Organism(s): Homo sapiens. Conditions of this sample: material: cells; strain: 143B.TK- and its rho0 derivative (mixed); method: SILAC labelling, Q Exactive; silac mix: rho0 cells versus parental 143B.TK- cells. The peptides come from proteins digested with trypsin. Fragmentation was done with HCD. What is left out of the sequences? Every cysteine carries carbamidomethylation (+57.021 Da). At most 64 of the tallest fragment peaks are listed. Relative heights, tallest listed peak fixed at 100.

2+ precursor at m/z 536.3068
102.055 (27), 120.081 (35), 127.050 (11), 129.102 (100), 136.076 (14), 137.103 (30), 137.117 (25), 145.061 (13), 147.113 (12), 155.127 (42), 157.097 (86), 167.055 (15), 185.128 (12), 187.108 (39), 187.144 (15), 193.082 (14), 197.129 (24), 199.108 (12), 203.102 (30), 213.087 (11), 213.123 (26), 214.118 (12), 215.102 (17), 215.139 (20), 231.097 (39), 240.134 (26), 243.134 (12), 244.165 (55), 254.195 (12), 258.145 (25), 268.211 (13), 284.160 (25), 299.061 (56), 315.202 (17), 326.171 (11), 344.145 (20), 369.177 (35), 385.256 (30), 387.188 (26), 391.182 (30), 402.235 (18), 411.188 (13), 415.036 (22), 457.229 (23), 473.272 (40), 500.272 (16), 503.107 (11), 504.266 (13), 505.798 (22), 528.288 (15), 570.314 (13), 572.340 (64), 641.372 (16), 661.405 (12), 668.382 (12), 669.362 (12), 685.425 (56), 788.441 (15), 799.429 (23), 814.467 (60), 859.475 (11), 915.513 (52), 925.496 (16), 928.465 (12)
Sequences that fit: {"(carb)-LTEIVASAPK": 0.99}
Formula: C47H82N12O16
Calculated mass: 1070.5972 Da
Error: +1.7 ppm
Backbone bonds with an ion: 9 of 9
Species: Homo sapiens
Annotation:
m/z 102.055: immonium E
m/z 129.102: a1
m/z 147.113: y1
m/z 157.097: b1
m/z 203.102: internal TE-CO
m/z 213.087: internal TE-H2O
m/z 215.139: internal EI-CO
m/z 231.097: internal TE
m/z 240.134: b2-H2O
m/z 243.134: internal EI
m/z 244.165: y2
m/z 258.145: b2
m/z 315.202: y3
m/z 369.177: b3-H2O
m/z 387.188: b3
m/z 402.235: y4
m/z 473.272: y5
m/z 500.272: b4
m/z 572.340: y6
m/z 685.425: y7
m/z 814.467: y8
m/z 915.513: y9
m/z 925.496: b9